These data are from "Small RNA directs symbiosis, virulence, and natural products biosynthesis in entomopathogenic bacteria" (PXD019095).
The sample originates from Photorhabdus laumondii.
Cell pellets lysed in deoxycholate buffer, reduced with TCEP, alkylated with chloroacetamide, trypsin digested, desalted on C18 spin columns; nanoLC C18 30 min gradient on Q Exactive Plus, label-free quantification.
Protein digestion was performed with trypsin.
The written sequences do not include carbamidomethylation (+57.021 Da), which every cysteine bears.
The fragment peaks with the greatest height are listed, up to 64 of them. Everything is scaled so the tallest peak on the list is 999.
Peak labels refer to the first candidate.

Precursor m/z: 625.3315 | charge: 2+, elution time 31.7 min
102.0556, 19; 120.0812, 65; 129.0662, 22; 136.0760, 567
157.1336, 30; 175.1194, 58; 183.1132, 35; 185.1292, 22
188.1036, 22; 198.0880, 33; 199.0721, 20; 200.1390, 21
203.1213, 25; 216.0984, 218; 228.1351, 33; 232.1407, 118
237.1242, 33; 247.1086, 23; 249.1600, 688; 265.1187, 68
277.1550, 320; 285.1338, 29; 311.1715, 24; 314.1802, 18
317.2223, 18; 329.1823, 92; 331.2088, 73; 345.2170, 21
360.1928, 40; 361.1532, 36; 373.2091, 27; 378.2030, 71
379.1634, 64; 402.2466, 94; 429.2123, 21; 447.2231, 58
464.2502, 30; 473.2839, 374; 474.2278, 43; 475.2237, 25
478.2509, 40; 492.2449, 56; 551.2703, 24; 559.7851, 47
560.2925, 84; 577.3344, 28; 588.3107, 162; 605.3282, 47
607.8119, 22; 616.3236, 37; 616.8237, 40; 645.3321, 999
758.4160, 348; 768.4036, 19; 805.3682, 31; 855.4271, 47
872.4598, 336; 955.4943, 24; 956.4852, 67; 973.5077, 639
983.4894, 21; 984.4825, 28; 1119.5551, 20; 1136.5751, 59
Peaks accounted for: 175.1194 is y1, 232.1407 is y2, 331.2088 is y3, 402.2466 is y4, 473.2839 is y5, 588.3107 is y6, 645.3321 is y7, 758.4160 is y8, 872.4598 is y9, 973.5077 is y10, 1136.5751 is y11, 277.1550 is b2, 378.2030 is b3, 492.2449 is b4, 605.3282 is b5, 314.1802 is y3-17, 855.4271 is y9-17, 955.4943 is y10-18, 956.4852 is y10-17, 478.2509 is y10-18^2, 559.7851 is y11-18^2, 360.1928 is b3-18, 475.2237 is b4-17, 249.1600 is a2, 464.2502 is a4, 577.3344 is a5, 616.3236 is p-18^2, 616.8237 is p-17^2, 188.1036 is TN-28 internal, 198.0880 is TN-18 internal, 200.1390 is NL-28 internal, 216.0984 is TN internal, 228.1351 is NL internal, 237.1242 is YT-28 internal, 247.1086 is YT-18 internal, 265.1187 is YT internal, 311.1715 is TNL-18 internal, 329.1823 is TNL internal, 361.1532 is YTN-18 internal, 379.1634 is YTN internal, 136.0760 is imm Y
ID: LYTNLGDAAVGR - confident
Modified residues: none | Formula: C54H88N16O18 | Monoisotopic mass: 1248.6463 Da | Error: +1.8 ppm | Intensity explained: 90% | Backbone bonds with an ion: 11 of 11 | Protein match: Ribose-phosphate pyrophosphokinase (prs, Q7N590) | Residues: 23-34 | Order not fixed by the main ion series: none